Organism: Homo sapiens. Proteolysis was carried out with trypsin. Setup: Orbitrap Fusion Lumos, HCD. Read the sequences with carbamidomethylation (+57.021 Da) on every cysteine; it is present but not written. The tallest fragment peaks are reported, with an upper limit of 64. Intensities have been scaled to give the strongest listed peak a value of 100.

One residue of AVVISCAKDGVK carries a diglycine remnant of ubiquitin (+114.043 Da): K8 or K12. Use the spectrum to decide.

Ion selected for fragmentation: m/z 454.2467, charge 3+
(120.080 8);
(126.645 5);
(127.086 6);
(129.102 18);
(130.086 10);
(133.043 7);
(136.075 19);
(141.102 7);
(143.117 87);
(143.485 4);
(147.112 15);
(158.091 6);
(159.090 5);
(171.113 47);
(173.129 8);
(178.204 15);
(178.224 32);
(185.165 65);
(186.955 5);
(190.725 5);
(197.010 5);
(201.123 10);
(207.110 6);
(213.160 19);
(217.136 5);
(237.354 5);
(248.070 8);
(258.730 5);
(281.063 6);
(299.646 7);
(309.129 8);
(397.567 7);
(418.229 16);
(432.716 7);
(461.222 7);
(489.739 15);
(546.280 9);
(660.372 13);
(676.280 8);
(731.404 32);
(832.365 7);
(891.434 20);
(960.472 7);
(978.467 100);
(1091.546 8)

Agreement with y1 at 147.112 and y4 at 418.229 is found for K8 but not for K12. AVVISCAK[GG]DGVK, modified at K8.

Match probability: 99%
Annotation: 129.102 y1-H2O; 130.086 y1-NH3; 133.043 immonium C(cam); 143.117 a2; 147.112 y1; 171.113 b2; 173.129 internal-IS-CO; 185.165 internal-VI-CO; 201.123 internal-IS; 213.160 internal-VI; 248.070 internal-SC; 418.229 y4; 489.739 y8^2; 546.280 y9^2; 660.372 y5; 731.404 y6; 891.434 y7; 978.467 y8; 1091.546 y9